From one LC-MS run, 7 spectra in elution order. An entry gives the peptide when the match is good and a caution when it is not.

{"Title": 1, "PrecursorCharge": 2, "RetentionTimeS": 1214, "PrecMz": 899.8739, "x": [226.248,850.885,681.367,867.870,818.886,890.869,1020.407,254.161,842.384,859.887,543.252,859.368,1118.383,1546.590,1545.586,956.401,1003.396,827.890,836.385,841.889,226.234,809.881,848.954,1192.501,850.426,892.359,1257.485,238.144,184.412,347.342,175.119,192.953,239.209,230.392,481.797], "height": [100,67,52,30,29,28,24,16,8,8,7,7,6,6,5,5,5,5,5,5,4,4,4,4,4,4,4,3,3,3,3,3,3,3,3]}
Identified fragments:
175.119 → y1 +R
681.367 → y7
1545.586 → y15
254.161 → b2 +RP
543.252 → b5 +SSD
1118.383 → b10
1192.501 → y12-CH4SO
1020.407 → b10-H3PO4
850.885 → parent-H3PO4++
867.870 → parent-CH4SO++
890.869 → parent-H2O++
1546.590 → y15 13C
Matches:
#1 RPSSDSM[Oxidation]SSS[Phospho]PPGSPAR (prob. 60%)
#2 RPSSDS[Phospho]M[Oxidation]SSSPPGSPAR (prob. 10%)
#3 RPSSDSM[Oxidation]S[Phospho]SSPPGSPAR (prob. 10%)
#4 other (prob. 20%)
The peaks do not settle the modification site.

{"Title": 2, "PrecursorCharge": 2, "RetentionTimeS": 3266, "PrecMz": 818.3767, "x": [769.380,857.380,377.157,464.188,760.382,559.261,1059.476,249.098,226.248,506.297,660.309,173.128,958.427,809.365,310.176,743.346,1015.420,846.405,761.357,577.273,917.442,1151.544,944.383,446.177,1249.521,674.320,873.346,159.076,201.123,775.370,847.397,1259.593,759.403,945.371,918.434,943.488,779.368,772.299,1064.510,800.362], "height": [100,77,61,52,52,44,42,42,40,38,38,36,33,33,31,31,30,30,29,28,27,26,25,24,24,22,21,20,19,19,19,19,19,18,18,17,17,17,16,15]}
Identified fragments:
310.176 → y2 +YK
506.297 → y4 +PV
857.380 → y7 +PSS[Phospho]
958.427 → y8 +T
1059.476 → y9 +T
1259.593 → y11 +SL
249.098 → b2 +[Gln->pyro-Glu]-QH
377.157 → b3 +Q
464.188 → b4 +S
577.273 → b5 +L
779.368 → b7 +TT
759.403 → y7-H3PO4
446.177 → b4-H2O
559.261 → b5-H2O
660.309 → b6-H2O
761.357 → b7-H2O
769.380 → parent-H3PO4++
809.365 → parent-H2O++
173.128 → int. SL-CO
201.123 → int. SL
Matches:
#1 [Gln->pyro-Glu]-QHQSLTTPSS[Phospho]PVYK (prob. 90%)
#2 [Gln->pyro-Glu]-QHQSLTTPS[Phospho]SPVYK (prob. 5%)
The peaks do not settle the modification site.

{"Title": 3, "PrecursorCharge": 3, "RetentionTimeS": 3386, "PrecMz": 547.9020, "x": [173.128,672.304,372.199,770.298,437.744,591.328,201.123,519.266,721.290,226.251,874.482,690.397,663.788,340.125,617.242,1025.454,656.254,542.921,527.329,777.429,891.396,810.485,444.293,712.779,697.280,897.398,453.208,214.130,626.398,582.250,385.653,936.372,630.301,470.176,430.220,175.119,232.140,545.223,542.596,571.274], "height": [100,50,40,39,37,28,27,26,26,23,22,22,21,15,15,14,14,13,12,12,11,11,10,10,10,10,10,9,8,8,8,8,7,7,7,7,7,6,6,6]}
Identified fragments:
175.119 → y1 +R
232.140 → y2 +G
470.176 → y4 +AS[Phospho]
617.242 → y5 +F
721.290 → y12++
201.123 → b2 +SL
897.398 → b8
1025.454 → b9 +Q
214.130 → y2-H2O
372.199 → y4-H3PO4
519.266 → y5-H3PO4
891.396 → y8-H3PO4
571.274 → y10-H3PO4++
672.304 → y12-H3PO4++
712.779 → y12-NH3++
173.128 → a2
340.125 → int. DSH
453.208 → int. LDSH
Matches:
#1 SLDSHIEDQFAS[Phospho]GR (prob. 99%)

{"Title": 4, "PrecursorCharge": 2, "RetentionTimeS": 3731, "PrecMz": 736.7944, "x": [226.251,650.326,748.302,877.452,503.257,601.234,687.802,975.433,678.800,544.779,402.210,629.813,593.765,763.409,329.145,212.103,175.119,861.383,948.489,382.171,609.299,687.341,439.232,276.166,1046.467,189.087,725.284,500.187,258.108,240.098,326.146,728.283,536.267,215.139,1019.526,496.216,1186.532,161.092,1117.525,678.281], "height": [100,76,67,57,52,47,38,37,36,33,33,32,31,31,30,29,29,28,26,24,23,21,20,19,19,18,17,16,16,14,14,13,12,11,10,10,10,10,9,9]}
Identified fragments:
175.119 → y1 +R
276.166 → y2 +T
500.187 → y4 +GS[Phospho]
601.234 → y5 +T
748.302 → y6 +F
861.383 → y7 +L
975.433 → y8 +N
1046.467 → y9 +A
189.087 → b2 +TS
725.284 → b7
402.210 → y4-H3PO4
503.257 → y5-H3PO4
650.326 → y6-H3PO4
763.409 → y7-H3PO4
877.452 → y8-H3PO4
439.232 → y8-H3PO4++
948.489 → y9-H3PO4
1019.526 → y10-H3PO4
1186.532 → y11-H3PO4
593.765 → y11-H3PO4++
258.108 → b3-H3PO4
329.145 → b4-H3PO4
161.092 → a2
687.802 → parent-H3PO4++
728.283 → parent-NH3++
Matches:
#1 TSS[Phospho]AANLFTGS[Phospho]TR (prob. 85%)
#2 TSS[Phospho]AANLFTGST[Phospho]R (prob. 10%)
The peaks do not settle the modification site.

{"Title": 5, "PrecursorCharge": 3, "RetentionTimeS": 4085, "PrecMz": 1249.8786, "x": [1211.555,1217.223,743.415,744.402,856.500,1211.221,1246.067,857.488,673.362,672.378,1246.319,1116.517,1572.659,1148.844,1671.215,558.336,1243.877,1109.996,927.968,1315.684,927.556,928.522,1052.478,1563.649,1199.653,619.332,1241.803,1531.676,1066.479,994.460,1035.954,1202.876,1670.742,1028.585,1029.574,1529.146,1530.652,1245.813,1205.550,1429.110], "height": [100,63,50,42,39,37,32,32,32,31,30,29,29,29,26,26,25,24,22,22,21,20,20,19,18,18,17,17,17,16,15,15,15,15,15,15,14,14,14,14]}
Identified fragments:
619.332 → y5
1530.652 → y13
1148.844 → y30+++
1116.517 → b11
994.460 → b18++
1246.067 → b23++
1671.215 → b30-H2O++
1217.223 → parent-H3PO4+++
1243.877 → parent-H2O+++
Matches:
#1 TSDPQASSQTLRDDDEKIDDTATS[Phospho]ENEVTEIEK (prob. 40%)
#2 TSDPQASSQTLRDDDEKIDDTAT[Phospho]SENEVTEIEK (prob. 10%)
#3 other (prob. 50%)
The peaks do not settle the modification site.

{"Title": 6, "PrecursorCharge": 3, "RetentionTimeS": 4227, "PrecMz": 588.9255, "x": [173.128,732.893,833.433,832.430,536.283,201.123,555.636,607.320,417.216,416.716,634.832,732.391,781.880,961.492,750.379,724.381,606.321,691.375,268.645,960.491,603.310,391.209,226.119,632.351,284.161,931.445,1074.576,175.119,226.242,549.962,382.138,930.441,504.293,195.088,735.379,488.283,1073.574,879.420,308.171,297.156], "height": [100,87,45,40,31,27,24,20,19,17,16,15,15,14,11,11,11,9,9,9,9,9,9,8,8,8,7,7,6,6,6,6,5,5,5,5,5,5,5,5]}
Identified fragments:
175.119 → y1 +R
488.283 → y4 +EAL
603.310 → y5 +D
750.379 → y6 +F
879.420 → y7 +E
391.209 → b3 +RFS
Matches:
#1 RFSGT[Phospho]QEEFDEALR (prob. 80%)
#2 RFS[Phospho]GTQEEFDEALR (prob. 5%)
The peaks do not settle the modification site.

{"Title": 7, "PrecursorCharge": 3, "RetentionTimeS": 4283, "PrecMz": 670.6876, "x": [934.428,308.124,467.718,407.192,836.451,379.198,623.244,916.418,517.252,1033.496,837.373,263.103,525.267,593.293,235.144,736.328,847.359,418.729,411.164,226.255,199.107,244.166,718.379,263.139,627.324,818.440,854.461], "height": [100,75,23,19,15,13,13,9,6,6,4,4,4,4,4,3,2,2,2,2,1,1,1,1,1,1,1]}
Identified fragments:
627.324 → y11++
854.461 → b8
836.451 → b8-H2O
Matches:
#1 LTVDVQTPPQS[Phospho]PPVKPAR (prob. 55%)
#2 other (prob. 45%)

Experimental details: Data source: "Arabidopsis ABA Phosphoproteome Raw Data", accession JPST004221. Sample: Arabidopsis thaliana. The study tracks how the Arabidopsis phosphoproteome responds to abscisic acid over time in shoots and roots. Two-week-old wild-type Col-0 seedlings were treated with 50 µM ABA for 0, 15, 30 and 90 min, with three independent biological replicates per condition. Conditions of this sample: strain: Col-0; genotype: wild type; material: root; treatment: abscisic acid (ABA); dose: 50 µM; time: 0 min; extract: phosphopeptide enrichment (HAMMOC). Enzyme used for proteolysis: trypsin. Acquired on Q Exactive with HCD.